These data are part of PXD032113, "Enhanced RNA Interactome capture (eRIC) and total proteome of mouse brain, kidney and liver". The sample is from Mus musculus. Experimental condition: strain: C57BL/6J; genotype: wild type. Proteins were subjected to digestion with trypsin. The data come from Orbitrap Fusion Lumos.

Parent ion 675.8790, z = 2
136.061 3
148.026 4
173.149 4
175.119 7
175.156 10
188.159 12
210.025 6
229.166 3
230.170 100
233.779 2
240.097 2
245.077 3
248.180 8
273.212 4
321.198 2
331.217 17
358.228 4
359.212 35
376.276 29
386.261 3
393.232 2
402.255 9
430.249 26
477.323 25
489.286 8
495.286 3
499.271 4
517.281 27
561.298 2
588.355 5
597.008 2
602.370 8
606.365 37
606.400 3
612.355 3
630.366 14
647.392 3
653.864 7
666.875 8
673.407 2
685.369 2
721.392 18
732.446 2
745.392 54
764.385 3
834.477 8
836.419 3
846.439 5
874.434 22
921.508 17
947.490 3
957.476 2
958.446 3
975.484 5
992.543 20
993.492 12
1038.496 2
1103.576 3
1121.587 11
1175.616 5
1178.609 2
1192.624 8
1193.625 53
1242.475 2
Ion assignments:
| m/z | ion |
|---|---|
| 376.276 | y1 |
| 477.323 | y2 |
| 606.365 | y3 |
| 721.392 | y4 |
| 834.477 | y5 |
| 921.508 | y6 |
| 992.543 | y7 |
| 359.212 | b1 |
| 430.249 | b2 |
| 517.281 | b3 |
| 630.366 | b4 |
| 745.392 | b5 |
| 874.434 | b6 |
| 975.484 | b7 |
| 588.355 | y3-H2O |
| 499.271 | b3-H2O |
| 612.355 | b4-H2O |
| 957.476 | b7-H2O |
| 331.217 | a1 |
| 402.255 | a2 |
| 489.286 | a3 |
| 602.370 | a4 |
| 846.439 | a6 |
| 947.490 | a7 |
| 666.875 | p-H2O^2 |
| 245.077 | DE internal |
| 230.170 | cleaved tag |
Peptide call: (+229.16)-EASLDETK(+229.16)
Reliability: secure
Not ruled out: none found
PTMs: a TMT 6/10/11-plex tag on the N-terminus and a TMT 6/10/11-plex tag on K8
Calculated monoisotopic mass: 1349.7444 Da
Precursor error: -0.7 ppm
Cleavages seen: 7 of 7
Protein: E3 ubiquitin-protein ligase HUWE1 (Huwe1, Q7TMY8)
Measured neutral mass: 1349.743 Da